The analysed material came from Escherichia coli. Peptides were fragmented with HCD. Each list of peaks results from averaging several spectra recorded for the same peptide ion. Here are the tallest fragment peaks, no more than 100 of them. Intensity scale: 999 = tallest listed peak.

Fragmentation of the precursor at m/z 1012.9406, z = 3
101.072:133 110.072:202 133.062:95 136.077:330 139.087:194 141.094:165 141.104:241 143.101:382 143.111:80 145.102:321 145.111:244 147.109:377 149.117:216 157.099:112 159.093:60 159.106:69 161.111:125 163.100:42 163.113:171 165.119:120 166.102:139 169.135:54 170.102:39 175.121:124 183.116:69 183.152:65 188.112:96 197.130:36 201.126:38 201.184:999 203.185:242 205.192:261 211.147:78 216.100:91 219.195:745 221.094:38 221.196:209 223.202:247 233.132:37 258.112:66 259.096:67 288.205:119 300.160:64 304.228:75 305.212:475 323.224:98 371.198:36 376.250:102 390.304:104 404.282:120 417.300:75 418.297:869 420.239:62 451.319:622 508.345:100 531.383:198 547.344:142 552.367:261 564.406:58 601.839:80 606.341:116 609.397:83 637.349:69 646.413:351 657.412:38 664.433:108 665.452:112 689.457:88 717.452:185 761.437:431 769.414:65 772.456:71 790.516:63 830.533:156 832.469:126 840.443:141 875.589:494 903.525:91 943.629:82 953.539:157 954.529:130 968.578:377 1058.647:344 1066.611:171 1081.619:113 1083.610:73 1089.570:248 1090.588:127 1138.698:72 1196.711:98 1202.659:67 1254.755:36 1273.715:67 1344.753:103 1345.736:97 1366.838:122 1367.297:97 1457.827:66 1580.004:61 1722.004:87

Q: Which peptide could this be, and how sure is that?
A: (+304.21)-LLDN(+0.98)AAADLAAISGQK(+304.21)PLITK(+304.21)
Confidence in the match: very high, 99%

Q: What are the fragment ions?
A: 101.07: Imm-Q, 258.11: int(N(+0.98)AA), 300.16: int(ADL), 305.21: intact tag, 371.20: int(AADL), 390.30: a1, 418.30: b1, 451.32: y1, 531.38: b2, 552.37: y2, 646.41: b3, 665.45: y3, 761.44: b4, 790.52: y9++, 832.47: b5, 875.59: y5, 1058.65: y15-H2O++, 1081.62: b16++, 1089.57: b8, 1090.59: b8 isotope, 1138.70: y17++, 1202.66: b9, 1344.75: b11, 1345.74: b11 isotope, 1457.83: b12, 1580.00: y9

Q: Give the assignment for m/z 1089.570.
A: The ion b8 accounts for m/z 1089.570: the first 8 residues (LLDNAAAD), charge 1+.